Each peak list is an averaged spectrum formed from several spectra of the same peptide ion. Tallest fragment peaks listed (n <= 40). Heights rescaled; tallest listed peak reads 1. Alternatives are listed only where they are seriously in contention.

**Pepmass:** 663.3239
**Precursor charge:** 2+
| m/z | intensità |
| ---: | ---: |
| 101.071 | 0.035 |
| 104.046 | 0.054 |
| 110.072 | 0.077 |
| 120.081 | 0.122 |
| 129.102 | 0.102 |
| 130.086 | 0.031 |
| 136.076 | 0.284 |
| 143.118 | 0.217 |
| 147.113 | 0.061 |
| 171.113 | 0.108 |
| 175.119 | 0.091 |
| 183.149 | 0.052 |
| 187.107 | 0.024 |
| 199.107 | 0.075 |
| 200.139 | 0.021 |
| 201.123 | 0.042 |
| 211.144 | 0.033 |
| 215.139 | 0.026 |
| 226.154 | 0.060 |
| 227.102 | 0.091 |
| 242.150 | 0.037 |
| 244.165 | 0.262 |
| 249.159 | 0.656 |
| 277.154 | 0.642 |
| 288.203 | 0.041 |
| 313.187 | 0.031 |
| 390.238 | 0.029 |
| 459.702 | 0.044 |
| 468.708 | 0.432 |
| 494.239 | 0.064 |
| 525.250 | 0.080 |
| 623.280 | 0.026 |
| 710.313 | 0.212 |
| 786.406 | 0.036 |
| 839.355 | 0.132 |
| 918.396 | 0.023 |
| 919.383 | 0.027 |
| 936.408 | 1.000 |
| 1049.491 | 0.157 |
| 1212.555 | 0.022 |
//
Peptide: LYLPESESMTR (prob. 0.99)
Calculated monoisotopic mass: 1324.6333 Da | Cleavages seen: 8 of 10 | Source protein: Succinate dehydrogenase flavoprotein subunit (sdhA, P0AC41) | Protein positions: 558-568 | Taxon: Escherichia coli | Order not shown by the fragments: S8-T10
Annotated peaks: 175.119 y1, 494.239 y4, 623.280 y5, 710.313 y6, 839.355 y7, 936.408 y8, 468.708 y8++, 1049.491 y9, 525.250 y9++, 1212.555 y10, 277.154 b2, 390.238 b3, 918.396 y8-H2O, 919.383 y8-NH3, 459.702 y8-H2O++, 249.159 a2, 183.149 int. LP-CO, 199.107 int. PE-CO, 211.144 int. LP, 227.102 int. PE, 136.076 Y immonium

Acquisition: The biological source of the sample is Escherichia coli. Fragmentation = HCD.